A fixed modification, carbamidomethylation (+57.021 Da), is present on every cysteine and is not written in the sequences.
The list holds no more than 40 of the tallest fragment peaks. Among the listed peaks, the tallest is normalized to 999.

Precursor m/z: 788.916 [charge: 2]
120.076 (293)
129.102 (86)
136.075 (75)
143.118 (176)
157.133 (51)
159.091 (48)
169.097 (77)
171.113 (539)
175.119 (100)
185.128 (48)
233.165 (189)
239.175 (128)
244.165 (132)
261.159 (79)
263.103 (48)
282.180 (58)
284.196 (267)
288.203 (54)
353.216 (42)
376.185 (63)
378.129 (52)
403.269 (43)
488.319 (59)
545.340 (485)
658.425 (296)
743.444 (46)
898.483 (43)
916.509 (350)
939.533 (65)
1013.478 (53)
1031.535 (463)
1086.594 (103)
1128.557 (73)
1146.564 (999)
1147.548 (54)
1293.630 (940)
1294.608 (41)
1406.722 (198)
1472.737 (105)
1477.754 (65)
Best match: VALFDDEEIGSLLR
How sure: 0.99
Theoretical neutral mass: 1575.8144 Da | Share of listed intensity explained: 79% | Backbone bonds with an ion: 11 of 13 | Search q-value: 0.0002 | Species: Sordaria macrospora | Neutral mass: 1575.817 Da | Peptide ends: one end was not made by the enzyme | Order not shown by the fragments: S11-L12
Peak annotations:
175.119  y1
288.203  y2
488.319  y4
545.340  y5
658.425  y6
916.509  y8
1031.535  y9
1146.564  y10
1293.630  y11
1406.722  y12
1477.754  y13
171.113  b2
284.196  b3
1128.557  y10-H2O
143.118  a2
157.133  int AL-CO
185.128  int AL
233.165  int LF-CO
261.159  int LF
263.103  int FD
376.185  int LFD
378.129  int FDD

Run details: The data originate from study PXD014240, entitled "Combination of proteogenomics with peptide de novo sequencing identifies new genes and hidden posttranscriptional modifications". Sample origin: Sordaria macrospora. Proteins were digested with trypsin.